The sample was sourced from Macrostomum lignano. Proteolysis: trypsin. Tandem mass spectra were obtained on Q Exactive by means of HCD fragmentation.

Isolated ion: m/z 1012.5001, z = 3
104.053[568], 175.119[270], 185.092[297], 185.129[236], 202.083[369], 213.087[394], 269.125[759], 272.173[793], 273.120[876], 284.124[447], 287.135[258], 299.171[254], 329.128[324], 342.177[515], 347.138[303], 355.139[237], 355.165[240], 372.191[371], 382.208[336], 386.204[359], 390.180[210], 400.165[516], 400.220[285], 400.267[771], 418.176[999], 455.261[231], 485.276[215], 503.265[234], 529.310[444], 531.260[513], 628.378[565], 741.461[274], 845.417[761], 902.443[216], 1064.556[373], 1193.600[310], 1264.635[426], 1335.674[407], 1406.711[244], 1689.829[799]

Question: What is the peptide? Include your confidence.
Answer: AGMSAIVSNAITTEPDAAAAEC[Carbamidomethyl]YIVEKPR
Certainty: very strong

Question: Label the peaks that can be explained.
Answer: 418.176 = b5; 273.120 = int. SNA; 1689.829 = y15; 272.173 = y2; 400.267 = y3; 845.417 = y15(2+); 104.053 = immonium M; 628.378 = y5; 400.165 = b5-H2O; 531.260 = b6; 284.124 = int. PDA; 529.310 = y4; 1264.635 = y10; 1335.674 = y11; 213.087 = int. PD; 1064.556 = y8; 372.191 = int. VSNA; 202.083 = int. SN; 386.204 = int. SNAI; 329.128 = b4-H2O; 1193.600 = y9; 347.138 = b4; 185.092 = int. PD-CO; 400.220 = int. NAIT; 741.461 = y6; 175.119 = y1; 299.171 = int. NAI; 1406.711 = y12; 185.129 = int. AI; 503.265 = a6; 902.443 = b10; 390.180 = a5

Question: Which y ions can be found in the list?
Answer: y1, y2, y3, y4, y5, y6, y8, y9, y10, y11, y12 and y15.

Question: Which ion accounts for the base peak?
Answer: Ion: b5. m/z: 418.176. Corresponds to the first 5 residues (AGMSA), charge 1+.